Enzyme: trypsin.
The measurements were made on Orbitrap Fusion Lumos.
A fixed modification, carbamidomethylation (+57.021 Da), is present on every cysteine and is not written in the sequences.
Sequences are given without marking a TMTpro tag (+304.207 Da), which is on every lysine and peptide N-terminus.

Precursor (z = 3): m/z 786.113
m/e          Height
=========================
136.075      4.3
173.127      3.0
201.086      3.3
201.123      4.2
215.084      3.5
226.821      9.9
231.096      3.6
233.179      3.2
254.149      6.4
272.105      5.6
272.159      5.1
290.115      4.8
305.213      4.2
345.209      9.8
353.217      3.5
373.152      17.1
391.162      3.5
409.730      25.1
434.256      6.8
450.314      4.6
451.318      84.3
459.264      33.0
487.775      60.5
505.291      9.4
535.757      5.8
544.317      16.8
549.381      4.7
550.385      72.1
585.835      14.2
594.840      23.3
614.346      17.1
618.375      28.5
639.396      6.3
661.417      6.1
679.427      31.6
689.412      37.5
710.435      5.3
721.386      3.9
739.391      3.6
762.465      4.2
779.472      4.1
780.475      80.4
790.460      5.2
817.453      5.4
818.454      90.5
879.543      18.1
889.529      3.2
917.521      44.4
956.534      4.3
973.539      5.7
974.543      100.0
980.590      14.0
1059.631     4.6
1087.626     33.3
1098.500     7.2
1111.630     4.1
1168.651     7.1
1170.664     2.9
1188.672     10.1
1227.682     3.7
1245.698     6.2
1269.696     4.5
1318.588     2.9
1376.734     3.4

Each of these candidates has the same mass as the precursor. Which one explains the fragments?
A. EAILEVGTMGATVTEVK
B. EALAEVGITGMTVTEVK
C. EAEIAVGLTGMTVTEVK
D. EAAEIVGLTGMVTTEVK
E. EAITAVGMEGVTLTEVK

B, sequence EALAEVGITGMTVTEVK. b and y ions matched in the spectrum: 10 for A, 20 for B, 18 for C, 17 for D and 9 for E.

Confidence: very high, 99%
Fragment ions:
mz,ion
173.127,internal-TV-CO
201.086,internal-AE
201.123,internal-TV
231.096,internal-TE
254.149,internal-GIT-H2O
272.105,internal-TGM-H2O
272.159,internal-GIT
290.115,internal-TGM
305.213,cleaved tag
391.162,internal-TGMT
434.256,b1
451.318,y1
505.291,b2
550.385,y2
618.375,b3
661.417,y3-H2O
679.427,y3
689.412,b4
762.465,y4-H2O
780.475,y4
790.460,a5
818.454,b5
879.543,y5
889.529,a6
917.521,b6
956.534,b7-H2O
974.543,b7
980.590,y6
1059.631,a8
1087.626,b8
1111.630,y7
1168.651,y8
1170.664,b9-H2O
1188.672,b9
1227.682,b10-H2O
1245.698,b10
1269.696,y9
1376.734,b11